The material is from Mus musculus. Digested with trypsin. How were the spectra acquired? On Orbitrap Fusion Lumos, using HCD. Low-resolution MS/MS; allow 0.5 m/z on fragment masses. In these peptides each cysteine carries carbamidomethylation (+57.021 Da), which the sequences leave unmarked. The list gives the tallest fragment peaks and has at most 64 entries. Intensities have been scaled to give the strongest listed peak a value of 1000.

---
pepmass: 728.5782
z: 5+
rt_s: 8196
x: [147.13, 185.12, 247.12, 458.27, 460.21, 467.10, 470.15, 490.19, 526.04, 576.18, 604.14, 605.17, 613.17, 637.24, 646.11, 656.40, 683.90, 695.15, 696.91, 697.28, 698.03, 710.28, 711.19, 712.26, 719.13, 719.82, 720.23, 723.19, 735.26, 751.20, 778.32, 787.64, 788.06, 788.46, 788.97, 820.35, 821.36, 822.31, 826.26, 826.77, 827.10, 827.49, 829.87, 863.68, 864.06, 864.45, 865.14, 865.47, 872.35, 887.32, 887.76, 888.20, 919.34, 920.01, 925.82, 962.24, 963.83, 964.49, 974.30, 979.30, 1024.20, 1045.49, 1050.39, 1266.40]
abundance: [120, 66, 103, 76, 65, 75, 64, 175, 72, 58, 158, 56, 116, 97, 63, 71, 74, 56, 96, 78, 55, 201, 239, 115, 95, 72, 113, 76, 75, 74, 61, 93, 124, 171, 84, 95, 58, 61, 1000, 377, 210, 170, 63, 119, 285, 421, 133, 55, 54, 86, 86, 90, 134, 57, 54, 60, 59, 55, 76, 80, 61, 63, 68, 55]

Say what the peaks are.
147.13  y1
470.15  y4
696.91  y18^3
788.06  y20^3
826.26  y21^3
864.06  y22^3
887.76  y23^3
247.12  b2
604.14  b5
751.20  b6
979.30  b8
490.19  b8^2
1050.39  b9
576.18  a5
605.17  b5 M+1

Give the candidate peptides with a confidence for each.
M[+15.9949]VEEVFNNAIDCLSDEDKKLPQVEHVLPLLK
Confidence: confident

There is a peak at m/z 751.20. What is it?
At m/z 751.20: b6, corresponding to the first 6 residues (MVEEVF), charge 1+.